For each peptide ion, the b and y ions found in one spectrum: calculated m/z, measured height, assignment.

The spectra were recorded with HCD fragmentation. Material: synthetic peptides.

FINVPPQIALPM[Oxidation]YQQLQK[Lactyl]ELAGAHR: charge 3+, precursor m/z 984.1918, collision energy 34
add_peak(175.119, 22) = y1+;
add_peak(261.160, 42) = b2+;
add_peak(312.178, 9) = y2+;
add_peak(375.203, 100) = b3+;
add_peak(440.236, 16) = y4+;
add_peak(511.274, 6) = y5+;
add_peak(624.358, 10) = y6+;
add_peak(753.400, 15) = y7+;
add_peak(953.516, 17) = y8+;
add_peak(1081.575, 10) = y9+;
add_peak(1194.659, 8) = y10+;
add_peak(1239.152, 26) = y21++;
add_peak(1322.718, 12) = y11+;
add_peak(1857.928, 9) = y15+

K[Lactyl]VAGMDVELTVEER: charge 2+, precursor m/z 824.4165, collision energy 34
add_peak(175.119, 61) = y1+;
add_peak(300.192, 27) = b2+;
add_peak(304.162, 10) = y2+;
add_peak(371.229, 20) = b3+;
add_peak(428.250, 4) = b4+;
add_peak(433.204, 6) = y3+;
add_peak(559.291, 5) = b5+;
add_peak(633.320, 6) = y5+;
add_peak(746.404, 11) = y6+;
add_peak(875.447, 15) = y7+;
add_peak(974.515, 24) = y8+;
add_peak(1089.542, 29) = y9+;
add_peak(1220.583, 16) = y10+;
add_peak(1277.604, 40) = y11+;
add_peak(1348.641, 100) = y12+;
add_peak(1447.710, 6) = y13+

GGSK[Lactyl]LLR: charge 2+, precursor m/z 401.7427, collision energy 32
add_peak(115.050, 15) = b2+;
add_peak(175.119, 41) = y1+;
add_peak(202.082, 4) = b3+;
add_peak(258.145, 1) = b5++;
add_peak(288.203, 39) = y2+;
add_peak(301.205, 10) = y4++;
add_peak(344.721, 17) = y5++;
add_peak(373.232, 4) = y6++;
add_peak(401.287, 100) = y3+;
add_peak(515.282, 1) = b5+;
add_peak(601.403, 29) = y4+;
add_peak(628.366, 1) = b6+;
add_peak(688.435, 19) = y5+;
add_peak(745.457, 1) = y6+

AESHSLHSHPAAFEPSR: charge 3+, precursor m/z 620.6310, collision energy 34
add_peak(175.119, 16) = y1+;
add_peak(201.087, 16) = b2+;
add_peak(359.204, 33) = y3+;
add_peak(437.725, 34) = y8++;
add_peak(488.246, 13) = y4+;
add_peak(493.726, 8) = b9++;
add_peak(512.210, 10) = b5+;
add_peak(542.252, 8) = b10++;
add_peak(577.771, 8) = b11++;
add_peak(618.299, 8) = y11++;
add_peak(625.294, 9) = b6+;
add_peak(635.315, 14) = y5+;
add_peak(686.823, 65) = b13++;
add_peak(706.352, 38) = y6+;
add_peak(718.357, 16) = y13++;
add_peak(762.353, 5) = b7+;
add_peak(777.389, 34) = y7+;
add_peak(786.887, 32) = y14++;
add_peak(830.403, 65) = y15++;
add_peak(849.385, 8) = b8+;
add_peak(874.442, 100) = y8+;
add_peak(986.444, 14) = b9+;
add_peak(1011.501, 7) = y9+;
add_peak(1098.533, 12) = y10+